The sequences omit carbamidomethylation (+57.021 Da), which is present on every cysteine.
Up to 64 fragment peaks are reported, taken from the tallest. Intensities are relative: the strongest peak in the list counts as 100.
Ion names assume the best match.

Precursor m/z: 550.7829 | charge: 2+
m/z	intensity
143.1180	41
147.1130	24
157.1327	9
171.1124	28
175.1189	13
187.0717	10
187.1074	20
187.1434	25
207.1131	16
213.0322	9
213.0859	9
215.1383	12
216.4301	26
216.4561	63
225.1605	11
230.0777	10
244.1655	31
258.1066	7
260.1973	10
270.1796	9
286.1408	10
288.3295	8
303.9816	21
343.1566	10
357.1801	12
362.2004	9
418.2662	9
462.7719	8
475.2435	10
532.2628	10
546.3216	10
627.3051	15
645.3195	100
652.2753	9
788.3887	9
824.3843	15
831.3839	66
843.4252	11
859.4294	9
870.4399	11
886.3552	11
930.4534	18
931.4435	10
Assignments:
  147.1130 y1 +K
  244.1655 y2 +P
  930.4534 y9
  171.1124 b2 +GI
  143.1180 a2
Best hit: GIAVNEGDTPK
Confidence: fairly confident
Other possibilities: GIVANEGDTPK [doubtful]
Two adjacent residues could be the other way round.
PTMs: none
Mass error: +0.3 ppm
Share of listed intensity explained: 18%
From protein: ALF transcription elongation factor 2 (AFF2, A0AAA9TJY0)
Residues: 1117-1127
Organism: Bos taurus
Residues the ladder does not order: G1-I2, A3-T9

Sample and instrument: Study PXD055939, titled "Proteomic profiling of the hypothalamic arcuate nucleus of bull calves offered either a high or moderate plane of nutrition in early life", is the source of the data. Sample from Bos taurus. The enzyme used for digestion was trypsin. Which instrument and fragmentation? Q Exactive HF and HCD.